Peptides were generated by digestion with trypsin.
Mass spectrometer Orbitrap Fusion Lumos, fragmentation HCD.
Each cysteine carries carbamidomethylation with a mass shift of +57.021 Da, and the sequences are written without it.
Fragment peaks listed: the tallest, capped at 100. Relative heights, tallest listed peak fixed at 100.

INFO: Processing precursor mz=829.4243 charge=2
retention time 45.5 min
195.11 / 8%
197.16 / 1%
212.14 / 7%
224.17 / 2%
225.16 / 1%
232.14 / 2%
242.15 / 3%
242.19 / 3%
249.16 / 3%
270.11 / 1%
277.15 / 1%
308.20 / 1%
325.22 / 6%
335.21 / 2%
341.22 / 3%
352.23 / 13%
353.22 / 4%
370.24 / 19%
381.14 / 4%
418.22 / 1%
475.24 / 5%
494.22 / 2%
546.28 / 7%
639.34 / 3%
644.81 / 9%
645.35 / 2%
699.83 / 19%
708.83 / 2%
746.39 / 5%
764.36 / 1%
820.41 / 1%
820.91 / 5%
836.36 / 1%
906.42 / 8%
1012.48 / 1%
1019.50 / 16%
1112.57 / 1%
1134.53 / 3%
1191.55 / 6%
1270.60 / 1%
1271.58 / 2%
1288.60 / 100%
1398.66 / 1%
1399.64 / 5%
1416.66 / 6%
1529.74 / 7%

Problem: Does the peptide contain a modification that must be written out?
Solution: None.

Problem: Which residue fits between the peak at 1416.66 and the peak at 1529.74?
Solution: Difference 113.08, in line with leucine or isoleucine (L/I) (residue mass 113.08).

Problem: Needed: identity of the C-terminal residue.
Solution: The residue is arginine (R).

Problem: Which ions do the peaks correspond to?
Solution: 232.14 [y2 +GR]; 418.22 [y3 +W]; 475.24 [y4 +G]; 546.28 [y5 +A]; 645.35 [y6 +V]; 746.39 [y7 +T]; 906.42 [y8 +C]; 1019.50 [y9 +L]; 1134.53 [y10 +D]; 1191.55 [y11 +G]; 1288.60 [y12 +P]; 644.81 [y12++]; 1416.66 [y13 +Q]; 708.83 [y13++]; 1529.74 [y14 +L]; 242.19 [b2 +KL]; 370.24 [b3 +Q]; 639.34 [b6 +PGD]; 1112.57 [b10]; 1270.60 [y12-H2O]; 1271.58 [y12-NH3]; 1398.66 [y13-H2O]; 1399.64 [y13-NH3]; 699.83 [y13-H2O++]; 224.17 [b2-H2O]; 225.16 [b2-NH3]; 352.23 [b3-H2O]; 353.22 [b3-NH3]; 820.41 [parent-H2O++]; 820.91 [parent-NH3++]; 242.15 [internal LQ]; 270.11 [internal PGD]

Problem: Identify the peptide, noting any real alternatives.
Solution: KLQPGDLCTVAGWGR
Posterior probability: 99%